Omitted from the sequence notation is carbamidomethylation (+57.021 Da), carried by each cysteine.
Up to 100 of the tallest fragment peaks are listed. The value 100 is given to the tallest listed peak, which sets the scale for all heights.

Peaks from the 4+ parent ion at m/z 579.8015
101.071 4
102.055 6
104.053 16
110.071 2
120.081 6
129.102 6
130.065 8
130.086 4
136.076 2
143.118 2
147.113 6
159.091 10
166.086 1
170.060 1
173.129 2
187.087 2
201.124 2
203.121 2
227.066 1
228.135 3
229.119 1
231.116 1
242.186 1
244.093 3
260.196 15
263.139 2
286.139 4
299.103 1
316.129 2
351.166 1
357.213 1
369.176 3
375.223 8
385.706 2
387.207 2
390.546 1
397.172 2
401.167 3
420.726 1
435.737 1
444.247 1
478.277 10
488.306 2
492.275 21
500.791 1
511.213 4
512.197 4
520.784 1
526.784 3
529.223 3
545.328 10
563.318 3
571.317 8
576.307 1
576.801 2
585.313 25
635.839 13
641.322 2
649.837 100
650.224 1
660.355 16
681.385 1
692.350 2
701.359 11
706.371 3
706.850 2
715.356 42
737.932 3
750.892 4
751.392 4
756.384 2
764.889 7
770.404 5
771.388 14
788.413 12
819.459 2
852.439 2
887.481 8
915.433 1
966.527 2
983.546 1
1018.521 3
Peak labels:
b10(2+): 649.84
b11(2+): 715.36
b9(2+): 585.31
b8(2+): 492.28
y6: 660.36
imm(M): 104.05
y2: 260.20
y7-NH3: 771.39
y7: 788.41
imm(W): 159.09
y5: 545.33
y3: 375.22
y8: 887.48
b12(2+): 764.89
y1: 147.11
y1-H2O: 129.10
imm(E): 102.06
y7-H2O: 770.40
int DGI: 286.14
imm(Q): 101.07
y1-NH3: 130.09
y9: 1018.52
int DGID: 401.17
int QD: 244.09
int VQ: 228.14
b6(2+): 387.21
int MV-CO: 203.12
b10-NH3(2+): 641.32
y4: 488.31
b9-NH3(2+): 576.80
y7-H2O(2+): 385.71
int ID-CO: 201.12
b11-NH3(2+): 706.85
b6-NH3: 756.38
int WE: 316.13
b9(3+): 390.55
b8: 983.55
y2-H2O: 242.19
y8(2+): 444.25
int ID: 229.12
b9-H2O(2+): 576.31
int MV: 231.12
y3-H2O: 357.21
b7(2+): 435.74
Top candidate: RLREMSPLWEMVQDGIDLK (firm, 99%)
Mods: none | Mass error: +0.1 ppm | Protein's organism: Homo sapiens | Order not fixed by the main ion series: R1-S6

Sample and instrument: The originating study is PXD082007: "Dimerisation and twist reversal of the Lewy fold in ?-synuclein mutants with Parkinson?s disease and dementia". The sample analysed here came from Homo sapiens. Digestion: trypsin. Spectra were acquired by HCD fragmentation.